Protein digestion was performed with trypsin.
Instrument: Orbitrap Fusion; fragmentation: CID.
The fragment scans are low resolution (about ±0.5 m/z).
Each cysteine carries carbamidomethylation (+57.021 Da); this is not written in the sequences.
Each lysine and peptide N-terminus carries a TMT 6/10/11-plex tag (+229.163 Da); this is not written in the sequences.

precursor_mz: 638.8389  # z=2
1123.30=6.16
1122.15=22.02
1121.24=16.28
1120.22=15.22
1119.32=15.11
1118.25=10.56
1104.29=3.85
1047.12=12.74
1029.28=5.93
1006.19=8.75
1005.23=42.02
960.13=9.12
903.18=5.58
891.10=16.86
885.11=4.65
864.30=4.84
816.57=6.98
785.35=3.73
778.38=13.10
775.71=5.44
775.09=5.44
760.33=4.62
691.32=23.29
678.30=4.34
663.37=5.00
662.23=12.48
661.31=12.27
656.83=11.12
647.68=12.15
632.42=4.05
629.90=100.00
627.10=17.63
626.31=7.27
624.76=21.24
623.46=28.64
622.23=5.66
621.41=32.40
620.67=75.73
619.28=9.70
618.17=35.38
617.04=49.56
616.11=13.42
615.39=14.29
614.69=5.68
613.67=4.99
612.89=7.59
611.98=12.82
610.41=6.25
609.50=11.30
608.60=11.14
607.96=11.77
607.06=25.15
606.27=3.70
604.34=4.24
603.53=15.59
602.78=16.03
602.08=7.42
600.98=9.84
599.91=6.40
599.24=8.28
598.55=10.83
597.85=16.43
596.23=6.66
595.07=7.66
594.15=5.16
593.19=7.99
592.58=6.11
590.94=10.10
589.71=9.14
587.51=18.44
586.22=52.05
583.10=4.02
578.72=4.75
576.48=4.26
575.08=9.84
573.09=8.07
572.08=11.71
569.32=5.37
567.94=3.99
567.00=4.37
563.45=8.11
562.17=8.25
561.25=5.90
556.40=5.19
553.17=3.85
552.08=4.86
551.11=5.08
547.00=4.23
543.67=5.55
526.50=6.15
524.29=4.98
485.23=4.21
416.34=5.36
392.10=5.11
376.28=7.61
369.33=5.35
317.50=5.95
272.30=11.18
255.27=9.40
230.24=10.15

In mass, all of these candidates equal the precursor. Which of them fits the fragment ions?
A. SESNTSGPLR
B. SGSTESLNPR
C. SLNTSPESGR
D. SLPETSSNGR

Candidate B.

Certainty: 0.99
Peak identities: {"y2": 272.30, "y5": 586.22, "y9": 960.13, "b4": 562.17, "b5": 691.32, "b6": 778.38, "b8": 1005.23, "b6-H2O": 760.33, "parent-H2O²⁺": 629.90, "b8 iso1": 1006.19}